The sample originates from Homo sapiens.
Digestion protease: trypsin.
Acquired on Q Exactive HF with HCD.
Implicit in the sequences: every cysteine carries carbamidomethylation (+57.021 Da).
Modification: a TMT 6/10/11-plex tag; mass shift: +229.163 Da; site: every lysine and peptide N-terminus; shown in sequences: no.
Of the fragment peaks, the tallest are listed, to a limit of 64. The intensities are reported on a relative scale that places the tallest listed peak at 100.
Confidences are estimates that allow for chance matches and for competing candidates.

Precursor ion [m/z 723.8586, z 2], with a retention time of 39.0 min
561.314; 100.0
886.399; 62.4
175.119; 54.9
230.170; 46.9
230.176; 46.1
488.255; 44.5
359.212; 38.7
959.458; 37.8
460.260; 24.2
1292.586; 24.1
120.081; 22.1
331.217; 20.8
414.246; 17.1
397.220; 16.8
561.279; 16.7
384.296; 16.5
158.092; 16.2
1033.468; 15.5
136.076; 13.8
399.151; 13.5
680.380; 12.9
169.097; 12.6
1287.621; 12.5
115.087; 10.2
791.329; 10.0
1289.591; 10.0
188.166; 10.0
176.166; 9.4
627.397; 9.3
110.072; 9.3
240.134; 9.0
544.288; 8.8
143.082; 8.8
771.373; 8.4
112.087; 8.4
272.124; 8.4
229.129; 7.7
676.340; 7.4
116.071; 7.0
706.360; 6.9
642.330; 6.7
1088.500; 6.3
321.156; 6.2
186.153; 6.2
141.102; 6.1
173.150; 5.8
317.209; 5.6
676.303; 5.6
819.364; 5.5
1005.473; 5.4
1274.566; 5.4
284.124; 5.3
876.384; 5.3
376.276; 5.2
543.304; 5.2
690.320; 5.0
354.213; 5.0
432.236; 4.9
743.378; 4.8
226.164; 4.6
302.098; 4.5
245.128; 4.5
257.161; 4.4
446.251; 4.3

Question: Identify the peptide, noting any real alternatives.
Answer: EEPGEDFPAAR
Confidence in the match: confident, 99%

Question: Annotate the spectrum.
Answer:
561.314: y5
886.399: b6
175.119: y1
230.170: cleaved tag
488.255: b2
359.212: b1
959.458: y9
460.260: a2
120.081: imm(F)
331.217: a1
414.246: y4
397.220: y4-NH3
158.092: y1-NH3
1033.468: b7
399.151: int. PGED
169.097: int. PA
115.087: int. AA-CO
240.134: int. PAA
544.288: y5-NH3
143.082: int. AA
771.373: b5
112.087: imm(R-NH3)
229.129: y2-NH3
676.340: y6
642.330: b4
1088.500: y10
141.102: int. PA-CO
1005.473: a7
284.124: int. EPG
743.378: a5
302.098: int. GED
245.128: int. FP

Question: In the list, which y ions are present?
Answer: y1, y4, y5, y6, y9 and y10.

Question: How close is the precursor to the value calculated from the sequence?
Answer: That is an error of +2.5 ppm, since the calculated m/z is 723.8568.